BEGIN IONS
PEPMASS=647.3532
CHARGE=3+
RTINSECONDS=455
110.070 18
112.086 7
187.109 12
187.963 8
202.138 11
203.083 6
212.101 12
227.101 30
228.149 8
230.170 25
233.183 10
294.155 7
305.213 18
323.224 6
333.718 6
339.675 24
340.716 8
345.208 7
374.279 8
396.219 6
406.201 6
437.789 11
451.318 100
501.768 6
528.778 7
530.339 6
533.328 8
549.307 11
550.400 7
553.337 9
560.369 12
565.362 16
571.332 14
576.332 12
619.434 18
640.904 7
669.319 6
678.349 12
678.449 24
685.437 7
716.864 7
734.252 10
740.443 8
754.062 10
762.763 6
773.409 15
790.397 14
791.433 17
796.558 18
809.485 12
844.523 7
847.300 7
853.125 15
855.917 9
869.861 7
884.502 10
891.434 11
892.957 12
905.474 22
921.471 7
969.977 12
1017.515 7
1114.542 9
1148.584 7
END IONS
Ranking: {"[TMTpro]-PM[Oxidation]EINPEMLNK[TMTpro]": "75%", "[TMTpro]-P[Oxidation]MEINPEMLNK[TMTpro]": "25%"}
Protein: Ubiquitin carboxyl-terminal hydrolase isozyme L1 (UCHL1, P09936); Location: 5-15; Protein's organism: Homo sapiens; Observed mass: 1939.038 Da
Fragment matches, assuming the first:
cleaved tag: 305.213
a(1): 374.279
y(1): 451.318
b(2): 549.307
y(2): 565.362
b(3): 678.349
y(3): 678.449
b(4)-H2O: 773.409
b(4): 791.433
y(4): 809.485
b(5): 905.474
b(7)-NH3: 1114.542

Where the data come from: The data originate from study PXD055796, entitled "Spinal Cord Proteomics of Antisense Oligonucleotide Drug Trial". Taxonomy: Homo sapiens. Recorded for this sample: run type: fraction series; material: spinal cord tissue; extract: high-pH reversed-phase peptide fraction; fraction: 86. Cleavage enzyme: trypsin. Run on Orbitrap Astral, fragmented with HCD.